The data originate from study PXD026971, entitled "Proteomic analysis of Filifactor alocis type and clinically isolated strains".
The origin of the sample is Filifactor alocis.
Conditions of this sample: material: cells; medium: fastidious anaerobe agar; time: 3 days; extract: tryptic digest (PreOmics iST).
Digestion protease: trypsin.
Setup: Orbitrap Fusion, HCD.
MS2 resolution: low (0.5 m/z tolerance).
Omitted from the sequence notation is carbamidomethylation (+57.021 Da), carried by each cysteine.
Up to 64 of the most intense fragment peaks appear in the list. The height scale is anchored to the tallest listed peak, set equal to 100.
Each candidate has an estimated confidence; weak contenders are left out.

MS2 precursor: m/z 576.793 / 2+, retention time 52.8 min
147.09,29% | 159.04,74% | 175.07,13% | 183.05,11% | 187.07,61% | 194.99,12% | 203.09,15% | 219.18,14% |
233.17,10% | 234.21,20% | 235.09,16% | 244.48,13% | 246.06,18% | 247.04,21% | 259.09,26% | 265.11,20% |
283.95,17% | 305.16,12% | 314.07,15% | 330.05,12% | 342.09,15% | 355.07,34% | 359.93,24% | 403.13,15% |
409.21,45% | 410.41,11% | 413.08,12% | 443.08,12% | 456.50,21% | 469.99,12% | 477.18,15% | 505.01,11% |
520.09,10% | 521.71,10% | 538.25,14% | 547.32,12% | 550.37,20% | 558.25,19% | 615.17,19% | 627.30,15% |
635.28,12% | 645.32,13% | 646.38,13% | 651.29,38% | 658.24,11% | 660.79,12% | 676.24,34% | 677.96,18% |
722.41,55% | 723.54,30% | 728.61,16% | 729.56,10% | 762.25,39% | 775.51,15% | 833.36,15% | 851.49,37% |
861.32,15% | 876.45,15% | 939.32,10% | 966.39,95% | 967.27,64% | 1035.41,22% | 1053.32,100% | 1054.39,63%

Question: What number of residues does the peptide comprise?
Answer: 10 residues.

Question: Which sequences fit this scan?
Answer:
  VSDEALEYVK | 0.99

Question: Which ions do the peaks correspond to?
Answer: 147.09 -> y1; 159.04 -> a2; 187.07 -> b2; 246.06 -> y2; 283.95 -> b3-H2O; 403.13 -> a4; 409.21 -> y3; 410.41 -> y3 iso1; 413.08 -> b4-H2O; 538.25 -> y4; 615.17 -> b6; 651.29 -> y5; 722.41 -> y6; 723.54 -> y6 iso1; 833.36 -> y7-H2O; 851.49 -> y7; 966.39 -> y8; 967.27 -> y8 iso1; 1053.32 -> y9; 1054.39 -> y9 iso1

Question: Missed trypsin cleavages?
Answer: No missed cleavages.